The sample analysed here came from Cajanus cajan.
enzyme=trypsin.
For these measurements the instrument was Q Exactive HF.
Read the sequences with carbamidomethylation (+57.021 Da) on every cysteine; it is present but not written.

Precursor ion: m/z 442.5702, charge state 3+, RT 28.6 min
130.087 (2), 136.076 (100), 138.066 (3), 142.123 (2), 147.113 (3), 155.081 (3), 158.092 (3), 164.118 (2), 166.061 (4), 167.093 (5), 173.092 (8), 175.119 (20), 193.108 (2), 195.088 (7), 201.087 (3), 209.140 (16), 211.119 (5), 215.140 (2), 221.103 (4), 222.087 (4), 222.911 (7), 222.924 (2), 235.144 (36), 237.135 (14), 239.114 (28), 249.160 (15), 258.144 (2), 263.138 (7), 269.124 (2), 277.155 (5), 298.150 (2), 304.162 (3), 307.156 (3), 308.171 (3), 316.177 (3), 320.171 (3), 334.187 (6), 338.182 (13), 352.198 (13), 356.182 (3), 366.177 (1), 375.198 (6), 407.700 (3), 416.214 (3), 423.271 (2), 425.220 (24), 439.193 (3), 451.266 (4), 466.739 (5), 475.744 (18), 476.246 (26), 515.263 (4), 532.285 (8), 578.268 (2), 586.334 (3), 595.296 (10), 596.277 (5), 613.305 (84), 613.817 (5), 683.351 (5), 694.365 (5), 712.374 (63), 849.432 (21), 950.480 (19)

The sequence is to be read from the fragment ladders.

The neutral mass calculated from the precursor m/z 442.5702 and charge 3+ is 1324.689 Da.

The y-ion series, read from the C-terminus, with a start of 19.018 (water plus a proton):
y1 175.119: +156.101 = R
y2 304.162: +129.043 = E
y3 375.198: +71.036 = A
y4 476.246: +101.048 = T
y5 613.305: +137.059 = H
y6 712.374: +99.069 = V
y7 849.432: +137.058 = H
y8 950.480: +101.048 = T
What remains between the final y ion and the whole peptide (MH+)? 375.22 = an unresolved gap

Together the steps give [375.22]THVHTAER, with each open stretch written as its mass.

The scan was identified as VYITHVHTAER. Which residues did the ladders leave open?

The gap of 375.22 is VYI, calculated 375.216.
Calculated mass 1324.689 Da; observed 1324.689 Da.

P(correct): 99%
Fragment annotation: 175.12 y1, 304.16 y2, 375.20 y3, 476.25 y4, 613.31 y5, 307.16 y5(2+), 712.37 y6, 849.43 y7, 425.22 y7(2+), 950.48 y8, 475.74 y8(2+), 532.29 y9(2+), 613.82 y10(2+), 263.14 b2, 158.09 y1-NH3, 595.30 y5-H2O, 596.28 y5-NH3, 298.15 y5-H2O(2+), 694.37 y6-H2O, 416.21 y7-H2O(2+), 466.74 y8-H2O(2+), 235.14 a2, 155.08 TA-H2O internal, 173.09 TA internal, 201.09 AE internal, 209.14 HV-CO internal, 211.12 TH-CO internal, 215.14 IT internal, 221.10 TH-H2O internal, 237.14 HV internal, 239.11 TH internal, 249.16 YI-CO internal, 277.16 YI internal, 320.17 THV-H2O internal, 334.19 ITH-H2O internal, 338.18 THV internal, 352.20 ITH internal, 439.19 HTAE internal, 451.27 ITHV internal, 515.26 YITH internal, 136.08 imm(Y)